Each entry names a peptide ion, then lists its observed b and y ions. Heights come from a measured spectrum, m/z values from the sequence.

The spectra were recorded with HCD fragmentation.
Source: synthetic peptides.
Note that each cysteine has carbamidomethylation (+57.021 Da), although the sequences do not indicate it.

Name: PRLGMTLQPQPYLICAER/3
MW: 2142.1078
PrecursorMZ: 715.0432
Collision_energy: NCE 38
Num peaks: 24
175.119 23 y1
254.161 8 b2
278.157 2 b5²⁺
304.162 1 y2
328.681 3 b6²⁺
375.199 8 y3
385.223 1 b7²⁺
424.267 2 b4
449.252 1 b8²⁺
511.260 4 y8²⁺
535.229 13 y4
555.307 11 b5
648.313 17 y5
656.355 32 b6
761.397 18 y6
769.439 27 b7
897.497 49 b8
924.461 14 y7
994.550 2 b9
1021.514 100 y8
1122.609 6 b10
1149.572 3 y9
1219.662 2 b11
1246.625 22 y10

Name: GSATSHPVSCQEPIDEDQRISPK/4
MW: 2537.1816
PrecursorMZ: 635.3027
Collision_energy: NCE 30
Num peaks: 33
145.061 12 b2
147.113 6 y1
216.098 3 b3
244.166 18 y2
331.198 5 y3
363.184 2 y9³⁺
364.724 12 y6²⁺
369.182 2 b8²⁺
433.230 16 y11³⁺
486.759 7 y8²⁺
492.714 3 b10²⁺
541.237 7 b6
544.273 12 y9²⁺
572.274 5 y14³⁺
600.815 5 y10²⁺
621.264 4 b12²⁺
649.341 100 y11²⁺
666.658 4 y17³⁺
712.344 4 y18³⁺
713.862 11 y12²⁺
728.441 5 y6
736.671 3 b20³⁺
737.358 9 b8
741.355 6 y19³⁺
775.038 13 y20³⁺
777.892 6 y13²⁺
798.717 21 y21³⁺
857.907 3 y14²⁺
901.423 7 y15²⁺
999.483 17 y17²⁺
1087.538 7 y9
1112.479 4 b11
1297.675 3 y11

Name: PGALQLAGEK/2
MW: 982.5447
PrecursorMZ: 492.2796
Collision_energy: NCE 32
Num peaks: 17
147.113 21 y1
155.081 46 b2
226.119 50 b3
276.155 4 y2
333.177 26 y3
339.203 14 b4
404.214 28 y4
467.261 12 b5
517.298 25 y5
580.345 8 b6
645.357 27 y6
651.382 3 b7
708.404 3 b8
758.441 30 y7
829.478 33 y8
837.446 4 b9
886.499 100 y9

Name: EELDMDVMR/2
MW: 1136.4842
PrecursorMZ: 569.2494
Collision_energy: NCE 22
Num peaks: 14
175.119 17 y1
259.092 36 b2
306.159 30 y2
372.177 6 b3
383.665 2 y6²⁺
405.228 23 y3
440.207 39 y7²⁺
487.203 2 b4
504.728 1 y8²⁺
520.255 67 y4
651.295 68 y5
766.322 100 y6
879.406 62 y7
1008.449 1 y8